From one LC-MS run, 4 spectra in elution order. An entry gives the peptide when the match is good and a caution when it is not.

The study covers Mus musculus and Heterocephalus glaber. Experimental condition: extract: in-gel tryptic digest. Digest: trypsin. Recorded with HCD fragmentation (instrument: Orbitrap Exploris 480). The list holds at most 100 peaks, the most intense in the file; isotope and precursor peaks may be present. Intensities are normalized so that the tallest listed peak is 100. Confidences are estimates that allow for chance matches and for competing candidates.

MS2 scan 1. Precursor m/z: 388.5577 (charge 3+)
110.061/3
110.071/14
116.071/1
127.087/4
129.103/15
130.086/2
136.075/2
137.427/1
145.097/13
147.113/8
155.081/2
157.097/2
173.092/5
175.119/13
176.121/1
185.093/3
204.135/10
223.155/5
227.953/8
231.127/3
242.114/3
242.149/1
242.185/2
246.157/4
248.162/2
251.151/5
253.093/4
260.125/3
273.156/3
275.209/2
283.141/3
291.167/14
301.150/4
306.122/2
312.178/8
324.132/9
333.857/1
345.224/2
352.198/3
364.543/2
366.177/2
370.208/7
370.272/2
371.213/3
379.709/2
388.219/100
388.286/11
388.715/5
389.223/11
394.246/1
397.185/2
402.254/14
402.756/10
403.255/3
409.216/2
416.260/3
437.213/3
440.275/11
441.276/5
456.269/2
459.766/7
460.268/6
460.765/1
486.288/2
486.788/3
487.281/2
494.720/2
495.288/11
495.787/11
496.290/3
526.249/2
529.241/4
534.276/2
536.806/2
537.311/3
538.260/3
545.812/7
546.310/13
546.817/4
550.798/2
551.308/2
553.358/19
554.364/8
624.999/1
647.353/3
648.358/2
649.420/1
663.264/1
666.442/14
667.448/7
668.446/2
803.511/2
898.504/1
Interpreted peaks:
H immonium 110.071
a(2)+ 145.097
b(2)-H2O+ 155.081
b(2)+ 173.092
y(1)+ 175.119
y(1)+ isotope 176.121
internal HL-CO 223.155
internal IK 242.185
internal HL 251.151
internal DH 253.093
y(2)+ 312.178
internal ADH 324.132
internal DHL 366.177
y(6)++ 402.254
y(6)++ isotope 402.756
y(6)++ 2nd isotope 403.255
internal ADHL 437.213
y(3)+ 440.275
y(3)+ isotope 441.276
y(7)++ 459.766
y(7)++ isotope 460.268
y(7)++ 2nd isotope 460.765
y(8)++ 495.288
y(8)++ isotope 495.787
y(8)++ 2nd isotope 496.290
y(9)-H2O++ 536.806
y(9)-H2O++ isotope 537.311
y(9)++ 545.812
y(9)++ isotope 546.310
y(9)++ 2nd isotope 546.817
y(4)+ 553.358
y(4)+ isotope 554.364
y(5)-NH3+ 649.420
y(5)+ 666.442
y(5)+ isotope 667.448
y(5)+ 2nd isotope 668.446
Putative IDs: {"ATADHLIKHR as its M+2 isotope": 0.99}
Calculated monoisotopic mass: 1160.6414 Da; Bonds covered: 9 of 9; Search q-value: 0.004

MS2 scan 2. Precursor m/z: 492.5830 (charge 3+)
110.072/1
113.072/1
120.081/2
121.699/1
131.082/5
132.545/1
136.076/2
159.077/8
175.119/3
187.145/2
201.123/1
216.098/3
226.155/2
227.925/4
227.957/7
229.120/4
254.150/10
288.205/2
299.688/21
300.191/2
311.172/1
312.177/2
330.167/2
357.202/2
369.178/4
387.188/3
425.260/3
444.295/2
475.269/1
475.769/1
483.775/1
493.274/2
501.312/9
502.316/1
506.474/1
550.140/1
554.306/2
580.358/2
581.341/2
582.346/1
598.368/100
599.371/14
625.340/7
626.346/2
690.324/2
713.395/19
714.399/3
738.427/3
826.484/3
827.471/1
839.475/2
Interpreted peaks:
H immonium 110.072
Y immonium 136.076
y(1)+ 175.119
b(2)+ 216.098
y(2)+ 312.177
y(3)+ 425.260
y(8)-H2O++ 475.269
y(8)-H2O++ isotope 475.769
y(4)+ 554.306
y(5)+ 625.340
y(5)+ isotope 626.346
y(6)+ 738.427
y(7)+ 839.475
Putative IDs: {"SQYEQTLAELHR as its M+1 isotope": 0.90}
Calculated monoisotopic mass: 1473.7212 Da; Bonds covered: 8 of 11; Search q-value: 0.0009

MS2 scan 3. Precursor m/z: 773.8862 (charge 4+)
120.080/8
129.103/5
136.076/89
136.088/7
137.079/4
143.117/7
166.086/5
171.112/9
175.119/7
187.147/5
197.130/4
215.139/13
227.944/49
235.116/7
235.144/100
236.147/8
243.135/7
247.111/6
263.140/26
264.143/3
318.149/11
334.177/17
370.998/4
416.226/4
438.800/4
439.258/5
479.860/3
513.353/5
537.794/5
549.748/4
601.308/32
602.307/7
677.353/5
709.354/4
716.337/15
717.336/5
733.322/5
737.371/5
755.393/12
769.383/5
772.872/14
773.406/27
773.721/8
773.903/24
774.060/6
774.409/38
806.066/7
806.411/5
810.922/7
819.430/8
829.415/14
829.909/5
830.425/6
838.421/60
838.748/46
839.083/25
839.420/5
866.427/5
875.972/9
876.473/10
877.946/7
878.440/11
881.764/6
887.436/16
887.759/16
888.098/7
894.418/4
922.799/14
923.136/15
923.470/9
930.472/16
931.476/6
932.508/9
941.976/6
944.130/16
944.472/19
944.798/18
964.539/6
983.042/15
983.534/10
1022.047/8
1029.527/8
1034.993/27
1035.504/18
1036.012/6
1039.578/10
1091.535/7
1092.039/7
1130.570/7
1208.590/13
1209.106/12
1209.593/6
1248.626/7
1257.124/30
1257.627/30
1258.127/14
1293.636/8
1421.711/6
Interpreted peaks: no assignments
Putative IDs: not identified

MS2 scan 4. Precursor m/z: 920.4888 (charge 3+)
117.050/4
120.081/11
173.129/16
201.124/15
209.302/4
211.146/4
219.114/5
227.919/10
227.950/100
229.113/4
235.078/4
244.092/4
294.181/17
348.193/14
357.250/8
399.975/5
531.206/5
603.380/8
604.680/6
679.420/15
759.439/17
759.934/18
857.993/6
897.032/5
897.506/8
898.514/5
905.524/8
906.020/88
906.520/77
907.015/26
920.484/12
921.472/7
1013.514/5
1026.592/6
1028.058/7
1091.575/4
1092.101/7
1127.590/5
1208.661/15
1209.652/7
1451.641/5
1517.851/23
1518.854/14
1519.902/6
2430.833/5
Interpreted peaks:
F immonium 120.081
a(2)+ 173.129
b(2)+ 201.124
internal PL 211.146
internal FA 219.114
internal EN 244.092
internal PPV 294.181
b(3)+ 348.193
y(3)+ 357.250
y(6)+ 679.420
y(13)++ 759.439
y(16)-NH3++ 897.506
y(16)++ 906.020
y(16)++ isotope 906.520
y(16)++ 2nd isotope 907.015
y(19)++ 1092.101
y(20)++ 1127.590
y(10)+ 1208.661
y(13)+ 1517.851
y(13)+ isotope 1518.854
Putative IDs: {"SIFASAENEPPVPLVGNW(ox)RPPQPLK": 0.35}